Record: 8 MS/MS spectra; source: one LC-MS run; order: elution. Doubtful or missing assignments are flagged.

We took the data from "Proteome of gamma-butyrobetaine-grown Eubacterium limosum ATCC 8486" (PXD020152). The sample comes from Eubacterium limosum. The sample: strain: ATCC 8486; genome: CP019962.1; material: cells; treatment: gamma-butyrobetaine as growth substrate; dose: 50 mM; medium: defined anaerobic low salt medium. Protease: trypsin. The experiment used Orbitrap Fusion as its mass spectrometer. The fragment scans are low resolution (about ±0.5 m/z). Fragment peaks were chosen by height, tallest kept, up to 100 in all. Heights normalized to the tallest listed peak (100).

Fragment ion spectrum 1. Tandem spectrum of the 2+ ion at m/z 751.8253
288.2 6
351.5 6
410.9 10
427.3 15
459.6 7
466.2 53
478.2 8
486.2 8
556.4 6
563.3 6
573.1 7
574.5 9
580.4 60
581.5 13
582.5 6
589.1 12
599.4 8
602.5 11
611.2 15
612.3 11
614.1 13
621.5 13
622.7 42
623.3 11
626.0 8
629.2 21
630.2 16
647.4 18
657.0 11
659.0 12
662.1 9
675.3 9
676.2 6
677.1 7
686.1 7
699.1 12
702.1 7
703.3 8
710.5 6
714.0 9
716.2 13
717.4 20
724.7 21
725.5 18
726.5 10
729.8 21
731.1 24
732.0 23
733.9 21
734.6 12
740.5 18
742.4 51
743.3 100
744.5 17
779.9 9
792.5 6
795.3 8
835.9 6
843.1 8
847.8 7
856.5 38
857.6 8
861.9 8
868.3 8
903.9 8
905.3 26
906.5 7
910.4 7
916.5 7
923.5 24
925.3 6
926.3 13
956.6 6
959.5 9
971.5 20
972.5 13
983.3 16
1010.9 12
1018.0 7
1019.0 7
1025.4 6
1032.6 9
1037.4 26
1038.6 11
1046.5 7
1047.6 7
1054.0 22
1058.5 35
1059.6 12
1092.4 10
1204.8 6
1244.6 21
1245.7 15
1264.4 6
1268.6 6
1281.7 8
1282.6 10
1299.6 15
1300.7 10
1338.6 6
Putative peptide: EEWSDLYNN(+0.98)FGK - good / EEWSDLYN(+0.98)NFGK - speculative
The peaks do not settle the modification site.
Elemental formula: C68H91N15O24
Theoretical neutral mass: 1501.6361 Da
Peak assignments under the best match: 466.2: y4, 580.4: y5, 856.5: y7, 971.5: y8, 1058.5: y9, 1244.6: y10, 622.7: y10²⁺, 923.5: b7, 1037.4: b8, 1299.6: b10, 563.3: y5-NH3, 427.3: b3-H2O, 629.2: b5-H2O, 1282.6: b10-NH3, 1338.6: b11-H2O, 581.5: y5 M+1, 857.6: y7 M+1, 972.5: y8 M+1, 1059.6: y9 M+1, 1245.7: y10 M+1, 1300.7: b10 M+1

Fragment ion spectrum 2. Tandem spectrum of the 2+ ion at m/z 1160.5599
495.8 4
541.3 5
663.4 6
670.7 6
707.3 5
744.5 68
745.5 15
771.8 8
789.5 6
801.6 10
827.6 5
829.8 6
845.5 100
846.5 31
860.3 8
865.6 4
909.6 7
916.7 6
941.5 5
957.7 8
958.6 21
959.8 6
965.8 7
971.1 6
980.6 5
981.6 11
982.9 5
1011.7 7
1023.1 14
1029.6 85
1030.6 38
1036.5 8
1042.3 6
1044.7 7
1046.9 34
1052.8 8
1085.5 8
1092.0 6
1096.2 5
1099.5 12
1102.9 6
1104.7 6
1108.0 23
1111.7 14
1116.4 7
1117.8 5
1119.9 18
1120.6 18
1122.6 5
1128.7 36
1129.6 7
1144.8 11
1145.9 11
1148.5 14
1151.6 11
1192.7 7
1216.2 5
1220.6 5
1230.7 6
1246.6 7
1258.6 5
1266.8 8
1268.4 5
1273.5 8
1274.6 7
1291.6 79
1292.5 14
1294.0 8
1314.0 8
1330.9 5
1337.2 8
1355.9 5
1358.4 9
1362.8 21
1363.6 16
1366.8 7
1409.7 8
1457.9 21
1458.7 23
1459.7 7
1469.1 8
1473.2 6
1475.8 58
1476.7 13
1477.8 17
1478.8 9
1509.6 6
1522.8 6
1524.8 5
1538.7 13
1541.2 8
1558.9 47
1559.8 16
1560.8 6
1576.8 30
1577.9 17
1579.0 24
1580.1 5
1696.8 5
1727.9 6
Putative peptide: LDQN(+0.98)GNVTWYVALTPEQADGK - fair / LDQNGN(+0.98)VTWYVALTPEQADGK - speculative
The peaks do not settle the modification site.
Peak assignments under the best match: 744.5: y7, 845.5: y8, 958.6: y9, 1128.7: y11, 1477.8: y13, 1579.0: y14, 1046.9: y19²⁺, 1192.7: b10, 1362.8: b12, 1475.8: b13, 1576.8: b14, 941.5: y9-NH3, 1111.7: y11-NH3, 1458.7: b13-NH3, 1558.9: b14-H2O, 1029.6: y10 or b9, 1291.6: y12 or b11, 1151.6: parent-H2O²⁺, 745.5: y7 M+1, 846.5: y8 M+1, 1129.6: y11 M+1, 1363.6: b12 M+1, 1459.7: b13-NH3 M+1, 1476.7: b13 M+1, 1478.8: y13 M+1, 1577.9: b14 M+1, 1580.1: y14 M+1

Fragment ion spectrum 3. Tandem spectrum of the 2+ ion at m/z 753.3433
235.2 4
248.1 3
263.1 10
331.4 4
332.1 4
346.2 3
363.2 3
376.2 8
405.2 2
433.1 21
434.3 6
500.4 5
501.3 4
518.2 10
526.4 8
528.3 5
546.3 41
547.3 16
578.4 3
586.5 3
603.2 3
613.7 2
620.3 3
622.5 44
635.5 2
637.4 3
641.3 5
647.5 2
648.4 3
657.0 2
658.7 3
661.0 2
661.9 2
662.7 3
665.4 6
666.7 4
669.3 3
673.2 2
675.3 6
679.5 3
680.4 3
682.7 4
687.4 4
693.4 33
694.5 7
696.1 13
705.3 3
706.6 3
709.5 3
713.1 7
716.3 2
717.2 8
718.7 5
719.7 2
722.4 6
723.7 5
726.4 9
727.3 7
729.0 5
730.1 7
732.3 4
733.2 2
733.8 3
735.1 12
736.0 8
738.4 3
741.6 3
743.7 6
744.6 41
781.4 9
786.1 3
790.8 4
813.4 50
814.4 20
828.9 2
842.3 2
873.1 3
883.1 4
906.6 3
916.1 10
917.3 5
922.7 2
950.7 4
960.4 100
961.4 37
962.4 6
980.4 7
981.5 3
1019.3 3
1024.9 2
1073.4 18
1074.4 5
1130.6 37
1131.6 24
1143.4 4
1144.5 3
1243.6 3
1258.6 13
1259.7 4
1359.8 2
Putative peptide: DFIGIFGN(+0.98)DYDTK - firm
Elemental formula: C69H96N14O24
Theoretical neutral mass: 1504.6722 Da
Peak assignments: 363.2: y3, 526.4: y4, 641.3: y5, 813.4: y7, 960.4: y8, 1073.4: y9, 1130.6: y10, 1243.6: y11, 622.5: y11²⁺, 696.1: y12²⁺, 263.1: b2, 376.2: b3, 433.1: b4, 546.3: b5, 693.4: b6, 980.4: b9, 1258.6: b11, 346.2: y3-NH3, 738.4: y6-H2O, 528.3: b5-H2O, 732.3: b7-H2O, 235.2: a2, 405.2: a4, 518.2: a5, 665.4: a6, 722.4: a7, 744.6: parent-H2O²⁺, 434.3: b4 M+1, 547.3: b5 M+1, 694.5: b6 M+1, 733.2: b7-H2O M+1, 814.4: y7 M+1, 961.4: y8 M+1, 981.5: b9 M+1, 1074.4: y9 M+1, 1131.6: y10 M+1, 1259.7: b11 M+1

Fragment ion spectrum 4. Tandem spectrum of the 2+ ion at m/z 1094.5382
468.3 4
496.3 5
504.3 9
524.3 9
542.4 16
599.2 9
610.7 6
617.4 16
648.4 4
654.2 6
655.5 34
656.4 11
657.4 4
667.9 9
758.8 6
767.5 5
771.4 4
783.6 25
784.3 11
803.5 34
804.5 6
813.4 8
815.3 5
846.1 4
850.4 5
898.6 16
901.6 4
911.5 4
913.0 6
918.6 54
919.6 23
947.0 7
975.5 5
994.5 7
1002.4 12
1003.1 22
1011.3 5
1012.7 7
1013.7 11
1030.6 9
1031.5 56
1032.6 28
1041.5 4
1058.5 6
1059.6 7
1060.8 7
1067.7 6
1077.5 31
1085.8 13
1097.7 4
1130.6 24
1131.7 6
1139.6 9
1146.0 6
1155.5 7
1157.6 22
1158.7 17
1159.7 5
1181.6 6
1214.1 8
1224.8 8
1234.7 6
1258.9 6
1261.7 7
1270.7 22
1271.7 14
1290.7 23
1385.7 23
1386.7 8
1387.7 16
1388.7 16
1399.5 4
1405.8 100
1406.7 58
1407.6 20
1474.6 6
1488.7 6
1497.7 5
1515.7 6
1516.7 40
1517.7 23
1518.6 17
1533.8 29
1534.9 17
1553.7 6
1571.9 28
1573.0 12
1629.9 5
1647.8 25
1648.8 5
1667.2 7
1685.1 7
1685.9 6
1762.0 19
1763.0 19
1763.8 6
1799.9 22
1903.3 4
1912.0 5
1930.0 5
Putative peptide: AILEDIQN(+0.98)C(+57.02)VLDGELDEIK - firm
Elemental formula: C93H154N22O36S
Theoretical neutral mass: 2187.0617 Da
Peak assignments: 504.3: y4, 617.4: y5, 803.5: y7, 918.6: y8, 1031.5: y9, 1130.6: y10, 1290.7: y11, 1405.8: y12, 1533.8: y13, 767.5: y13²⁺, 1762.0: y15, 542.4: b5, 655.5: b6, 783.6: b7, 898.6: b8, 1058.5: b9, 1157.6: b10, 1270.7: b11, 1385.7: b12, 1571.9: b14, 1799.9: b16, 901.6: y8-NH3, 1013.7: y9-H2O, 1387.7: y12-H2O, 1388.7: y12-NH3, 1629.9: y14-NH3, 524.3: b5-H2O, 1041.5: b9-NH3, 1139.6: b10-H2O, 1912.0: b17-NH3, 1030.6: a9, 1085.8: parent-H2O²⁺, 656.4: b6 M+1, 804.5: y7 M+1, 919.6: y8 M+1, 1032.6: y9 M+1, 1131.7: y10 M+1, 1158.7: b10 M+1, 1271.7: b11 M+1, 1386.7: b12 M+1, 1406.7: y12 M+1, 1534.9: y13 M+1, 1573.0: b14 M+1, 1763.0: y15 M+1

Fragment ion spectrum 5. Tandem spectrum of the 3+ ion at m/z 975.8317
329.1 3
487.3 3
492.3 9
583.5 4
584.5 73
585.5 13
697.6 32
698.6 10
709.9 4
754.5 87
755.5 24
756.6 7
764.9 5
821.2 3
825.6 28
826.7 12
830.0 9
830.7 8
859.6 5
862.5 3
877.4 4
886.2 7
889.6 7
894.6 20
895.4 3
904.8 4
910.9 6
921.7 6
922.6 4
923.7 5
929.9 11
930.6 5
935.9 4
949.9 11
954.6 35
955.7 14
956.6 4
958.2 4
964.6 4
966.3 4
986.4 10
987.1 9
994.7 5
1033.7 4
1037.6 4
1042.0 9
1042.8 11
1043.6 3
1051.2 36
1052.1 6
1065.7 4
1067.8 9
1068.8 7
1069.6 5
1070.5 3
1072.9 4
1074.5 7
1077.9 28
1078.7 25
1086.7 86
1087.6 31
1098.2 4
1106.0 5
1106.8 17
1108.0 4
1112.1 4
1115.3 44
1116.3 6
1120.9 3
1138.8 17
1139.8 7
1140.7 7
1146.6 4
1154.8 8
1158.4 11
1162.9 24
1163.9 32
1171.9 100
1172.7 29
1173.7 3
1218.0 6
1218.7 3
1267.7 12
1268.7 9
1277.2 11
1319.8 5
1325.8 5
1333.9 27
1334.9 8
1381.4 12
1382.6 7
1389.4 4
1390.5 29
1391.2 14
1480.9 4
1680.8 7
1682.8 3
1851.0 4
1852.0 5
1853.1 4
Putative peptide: YN(+0.98)GGVPKDELNNENLEALEAGLPNLLK - good
Elemental formula: C128H205N33O45
Theoretical neutral mass: 2924.4767 Da
Peak assignments: 487.3: y4, 584.5: y5, 697.6: y6, 754.5: y7, 825.6: y8, 954.6: y9, 1067.8: y10, 1138.8: y11, 492.3: b5, 1074.5: b10, 830.0: b15²⁺, 894.6: b16²⁺, 929.9: b17²⁺, 986.4: b18²⁺, 1051.2: b19²⁺, 1086.7: b20²⁺, 1115.3: b21²⁺, 1171.9: b22²⁺, 1277.2: b24²⁺, 1333.9: b25²⁺, 1390.5: b26²⁺, 1042.0: b19-H2O²⁺, 1106.0: b21-H2O²⁺, 1162.9: b22-H2O²⁺, 1381.4: b26-H2O²⁺, 585.5: y5 M+1, 698.6: y6 M+1, 755.5: y7 M+1, 826.7: y8 M+1, 955.7: y9 M+1, 1068.8: y10 M+1, 1139.8: y11 M+1

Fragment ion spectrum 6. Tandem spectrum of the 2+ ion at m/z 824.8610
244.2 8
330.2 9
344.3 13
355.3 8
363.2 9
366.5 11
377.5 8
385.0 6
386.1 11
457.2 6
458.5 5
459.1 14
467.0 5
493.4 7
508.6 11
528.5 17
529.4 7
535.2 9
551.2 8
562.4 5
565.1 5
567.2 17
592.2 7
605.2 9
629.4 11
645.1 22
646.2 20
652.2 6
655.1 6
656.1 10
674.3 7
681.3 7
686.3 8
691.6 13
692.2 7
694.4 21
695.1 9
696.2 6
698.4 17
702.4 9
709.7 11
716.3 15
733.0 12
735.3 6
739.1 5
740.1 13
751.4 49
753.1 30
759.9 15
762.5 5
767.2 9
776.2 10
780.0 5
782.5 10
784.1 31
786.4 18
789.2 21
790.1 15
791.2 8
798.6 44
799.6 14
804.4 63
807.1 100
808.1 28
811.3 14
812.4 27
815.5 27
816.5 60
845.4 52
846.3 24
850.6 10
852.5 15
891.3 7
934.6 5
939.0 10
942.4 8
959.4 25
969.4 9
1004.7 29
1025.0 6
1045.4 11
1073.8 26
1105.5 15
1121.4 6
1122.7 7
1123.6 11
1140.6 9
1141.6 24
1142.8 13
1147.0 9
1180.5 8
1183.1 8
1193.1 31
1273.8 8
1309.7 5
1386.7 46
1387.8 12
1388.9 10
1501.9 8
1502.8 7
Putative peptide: N(+0.98)EIVAYIEAHMNDE - firm
Elemental formula: C70H105N17O27S
Theoretical neutral mass: 1647.7087 Da
Peak assignments: 645.1: y5, 716.3: y6, 845.4: y7, 1121.4: y9, 457.2: b4, 804.4: b7, 1004.7: b9, 1141.6: b10, 1386.7: b12, 751.4: b13²⁺, 674.3: b6-NH3, 786.4: b7-H2O, 1123.6: b10-H2O, 330.2: a3, 846.3: y7 M+1, 1387.8: b12 M+1

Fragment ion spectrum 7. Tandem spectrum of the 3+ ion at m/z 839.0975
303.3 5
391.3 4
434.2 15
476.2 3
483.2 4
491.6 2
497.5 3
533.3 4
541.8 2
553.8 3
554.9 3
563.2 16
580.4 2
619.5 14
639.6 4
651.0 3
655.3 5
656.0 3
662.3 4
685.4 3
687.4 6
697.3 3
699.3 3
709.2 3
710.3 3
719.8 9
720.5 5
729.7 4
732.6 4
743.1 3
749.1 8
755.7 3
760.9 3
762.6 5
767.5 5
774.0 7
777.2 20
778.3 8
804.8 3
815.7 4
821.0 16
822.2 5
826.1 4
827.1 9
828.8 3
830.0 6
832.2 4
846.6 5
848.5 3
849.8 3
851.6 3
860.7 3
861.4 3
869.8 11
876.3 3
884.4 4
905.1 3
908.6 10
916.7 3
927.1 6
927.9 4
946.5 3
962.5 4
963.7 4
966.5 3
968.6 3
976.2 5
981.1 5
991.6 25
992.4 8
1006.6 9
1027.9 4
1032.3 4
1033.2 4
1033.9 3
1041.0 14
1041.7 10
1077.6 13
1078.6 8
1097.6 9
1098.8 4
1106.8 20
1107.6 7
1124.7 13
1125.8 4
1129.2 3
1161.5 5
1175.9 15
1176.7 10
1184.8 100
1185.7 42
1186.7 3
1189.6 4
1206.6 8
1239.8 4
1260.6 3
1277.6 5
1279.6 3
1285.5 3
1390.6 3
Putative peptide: RSSLPDELLIIAEDNADEVMGVK picked at isotope +1 - firm
Elemental formula: C107H180N28O39S
Theoretical neutral mass: 2513.2683 Da
Peak assignments: 434.2: y4, 533.3: y5, 662.3: y6, 848.5: y8, 962.5: y9, 1077.6: y10, 1206.6: y11, 1277.6: y12, 1124.7: b10, 563.2: b10²⁺, 619.5: b11²⁺, 719.8: b13²⁺, 777.2: b14²⁺, 869.8: b16²⁺, 927.1: b17²⁺, 991.6: b18²⁺, 1041.0: b19²⁺, 1106.8: b20²⁺, 1184.8: b22²⁺, 1097.6: b20-H2O²⁺, 1175.9: b22-H2O²⁺, 1078.6: y10 M+1, 1125.8: b10 M+1

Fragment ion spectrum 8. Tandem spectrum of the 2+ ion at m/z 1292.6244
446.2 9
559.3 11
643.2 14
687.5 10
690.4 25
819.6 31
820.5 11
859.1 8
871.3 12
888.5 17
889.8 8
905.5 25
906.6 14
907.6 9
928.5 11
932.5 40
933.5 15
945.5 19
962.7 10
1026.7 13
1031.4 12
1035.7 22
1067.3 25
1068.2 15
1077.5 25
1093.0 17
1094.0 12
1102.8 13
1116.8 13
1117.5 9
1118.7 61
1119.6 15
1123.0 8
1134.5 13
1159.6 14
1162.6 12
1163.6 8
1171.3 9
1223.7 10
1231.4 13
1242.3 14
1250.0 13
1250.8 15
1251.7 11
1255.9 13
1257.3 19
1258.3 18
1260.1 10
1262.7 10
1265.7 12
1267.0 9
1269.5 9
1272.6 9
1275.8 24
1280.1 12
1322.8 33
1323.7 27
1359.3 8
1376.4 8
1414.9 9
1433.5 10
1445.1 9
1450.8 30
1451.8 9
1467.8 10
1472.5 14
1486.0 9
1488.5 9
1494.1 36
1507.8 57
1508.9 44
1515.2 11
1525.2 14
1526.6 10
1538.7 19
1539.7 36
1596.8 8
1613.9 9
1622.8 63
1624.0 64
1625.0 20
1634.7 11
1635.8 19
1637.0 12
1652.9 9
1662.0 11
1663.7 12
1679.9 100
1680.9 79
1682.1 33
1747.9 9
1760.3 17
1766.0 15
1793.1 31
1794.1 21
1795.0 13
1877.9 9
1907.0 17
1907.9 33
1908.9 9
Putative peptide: NESAIYNLGN(+0.98)GQGFSVLEMIEAAR - firm
Elemental formula: C111H174N30O39S
Theoretical neutral mass: 2583.2275 Da
Peak assignments: 446.2: y4, 559.3: y5, 690.4: y6, 819.6: y7, 932.5: y8, 1118.7: y10, 1265.7: y11, 1322.8: y12, 1450.8: y13, 1507.8: y14, 1622.8: y15, 1679.9: y16, 1793.1: y17, 1907.0: y18, 1035.7: y19²⁺, 1171.3: y22²⁺, 905.5: b8, 962.7: b9, 1077.5: b10, 1134.5: b11, 1262.7: b12, 1652.9: b16, 1766.0: b17, 888.5: b8-NH3, 945.5: b9-NH3, 1117.5: b11-NH3, 1635.8: b16-NH3, 1747.9: b17-H2O, 1877.9: b18-NH3, 820.5: y7 M+1, 906.6: b8 M+1, 933.5: y8 M+1, 1119.6: y10 M+1, 1323.7: y12 M+1, 1451.8: y13 M+1, 1508.9: y14 M+1, 1624.0: y15 M+1, 1680.9: y16 M+1, 1794.1: y17 M+1